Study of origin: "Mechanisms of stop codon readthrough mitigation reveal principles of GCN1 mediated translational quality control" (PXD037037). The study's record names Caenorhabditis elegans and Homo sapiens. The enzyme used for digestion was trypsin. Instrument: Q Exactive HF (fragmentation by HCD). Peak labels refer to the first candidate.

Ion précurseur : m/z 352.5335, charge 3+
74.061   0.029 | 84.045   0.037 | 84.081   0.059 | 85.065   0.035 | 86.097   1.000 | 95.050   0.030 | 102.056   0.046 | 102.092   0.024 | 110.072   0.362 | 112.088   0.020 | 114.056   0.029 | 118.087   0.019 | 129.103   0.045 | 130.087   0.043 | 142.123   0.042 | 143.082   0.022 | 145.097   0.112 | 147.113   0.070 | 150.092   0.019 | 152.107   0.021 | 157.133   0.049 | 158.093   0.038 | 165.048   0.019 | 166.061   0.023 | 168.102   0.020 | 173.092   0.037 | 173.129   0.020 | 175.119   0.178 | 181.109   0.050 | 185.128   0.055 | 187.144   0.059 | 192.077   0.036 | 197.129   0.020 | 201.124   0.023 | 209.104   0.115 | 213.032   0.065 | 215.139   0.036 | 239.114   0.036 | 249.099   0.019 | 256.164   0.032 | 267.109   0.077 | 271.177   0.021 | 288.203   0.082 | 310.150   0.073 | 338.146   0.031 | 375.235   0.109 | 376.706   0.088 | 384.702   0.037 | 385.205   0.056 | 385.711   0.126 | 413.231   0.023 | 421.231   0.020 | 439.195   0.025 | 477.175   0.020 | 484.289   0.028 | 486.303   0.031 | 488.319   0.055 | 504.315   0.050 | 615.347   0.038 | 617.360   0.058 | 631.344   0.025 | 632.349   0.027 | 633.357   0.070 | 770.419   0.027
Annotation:
74.061,immonium T
84.045,immonium E-H2O
86.097,immonium L/I
102.056,immonium E
110.072,immonium H
112.088,immonium R-NH3
145.097,int. TA-CO
158.093,y_1-NH3
173.092,int. TA
173.129,int. LS-CO
175.119,y_1
187.144,a_2
197.129,b_2-H2O
201.124,int. LS
215.139,b_2
271.177,y_2-NH3
288.203,y_2
375.235,y_3
376.706,y_6-H2O++
384.702,b_7++
385.711,y_6++
421.231,y_7++
488.319,y_4
617.360,y_5
770.419,y_6
Peptide call: LTAH(+15.99)ELSLR - 0.35 / something else - 0.65
Observed mass: 1054.579 Da